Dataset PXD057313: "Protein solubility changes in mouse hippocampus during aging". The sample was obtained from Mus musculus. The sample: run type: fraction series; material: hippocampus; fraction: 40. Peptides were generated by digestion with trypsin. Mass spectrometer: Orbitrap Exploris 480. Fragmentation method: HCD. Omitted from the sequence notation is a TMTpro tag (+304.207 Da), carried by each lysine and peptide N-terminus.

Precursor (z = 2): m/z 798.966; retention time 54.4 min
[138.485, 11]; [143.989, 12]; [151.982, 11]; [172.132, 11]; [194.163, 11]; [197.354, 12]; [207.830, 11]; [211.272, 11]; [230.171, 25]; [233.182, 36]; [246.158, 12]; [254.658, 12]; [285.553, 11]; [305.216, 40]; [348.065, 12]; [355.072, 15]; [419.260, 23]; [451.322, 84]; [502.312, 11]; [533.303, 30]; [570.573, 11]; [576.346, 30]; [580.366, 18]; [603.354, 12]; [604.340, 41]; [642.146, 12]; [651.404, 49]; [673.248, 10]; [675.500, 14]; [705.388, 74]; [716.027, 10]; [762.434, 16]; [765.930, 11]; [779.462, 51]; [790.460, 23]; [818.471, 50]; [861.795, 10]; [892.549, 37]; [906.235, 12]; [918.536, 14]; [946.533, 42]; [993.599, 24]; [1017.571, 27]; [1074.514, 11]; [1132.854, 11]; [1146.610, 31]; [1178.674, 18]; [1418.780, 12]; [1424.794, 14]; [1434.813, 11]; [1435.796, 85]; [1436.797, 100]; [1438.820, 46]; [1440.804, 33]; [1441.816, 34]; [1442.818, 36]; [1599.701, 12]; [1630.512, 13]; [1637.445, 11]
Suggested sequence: NNATLQAEK (confidence 99%)
Mods: only the fixed ones; Theoretical neutral mass: 1595.9128 Da; Matched intensity: 49%; Bond coverage: 8 of 8; Observed mass: 1595.917 Da
Fragment assignments:
ion	m/z
intact tag	305.216
b(1)	419.260
y(1)	451.322
b(2)	533.303
a(3)	576.346
y(2)	580.366
b(3)	604.340
y(3)	651.404
b(4)	705.388
y(4)-NH3	762.434
y(4)	779.462
precursor-NH3++	790.460
b(5)	818.471
y(5)	892.549
a(6)	918.536
b(6)	946.533
y(6)	993.599
b(7)	1017.571
b(8)	1146.610
y(8)	1178.674